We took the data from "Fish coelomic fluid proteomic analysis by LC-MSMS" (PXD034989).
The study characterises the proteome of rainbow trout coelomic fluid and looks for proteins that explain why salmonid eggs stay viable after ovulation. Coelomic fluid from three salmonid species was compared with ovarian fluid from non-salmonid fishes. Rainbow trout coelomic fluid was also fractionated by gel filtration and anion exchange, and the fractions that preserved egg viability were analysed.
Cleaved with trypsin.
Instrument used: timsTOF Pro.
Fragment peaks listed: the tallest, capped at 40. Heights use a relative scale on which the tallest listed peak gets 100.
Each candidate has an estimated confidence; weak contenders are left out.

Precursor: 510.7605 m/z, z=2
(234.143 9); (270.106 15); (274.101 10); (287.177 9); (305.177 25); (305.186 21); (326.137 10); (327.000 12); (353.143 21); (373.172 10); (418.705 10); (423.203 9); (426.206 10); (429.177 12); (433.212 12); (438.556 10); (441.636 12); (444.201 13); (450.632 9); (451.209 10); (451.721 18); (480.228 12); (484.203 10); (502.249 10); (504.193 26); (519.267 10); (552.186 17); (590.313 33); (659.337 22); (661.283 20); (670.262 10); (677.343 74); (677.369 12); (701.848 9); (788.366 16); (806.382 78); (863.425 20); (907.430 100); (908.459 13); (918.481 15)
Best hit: LTESADVASK
Match confidence: near certain, 99%
Mods: none; Molecular formula: C42H73N11O18; Intensity explained: 50%; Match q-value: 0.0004; Precursor neutral mass: 1019.506 Da; Residues whose order the peaks leave open: D6-V7, S9-K10
Matched peaks: y(2) 234.143; y(3) 305.186; y(6) 590.313; y(7) 677.343; y(8) 806.382; y(9) 907.430; b(5) 502.249; y(7)-H2O 659.337; y(8)-H2O 788.366; int(SAD) 274.101; int(SADV) 373.172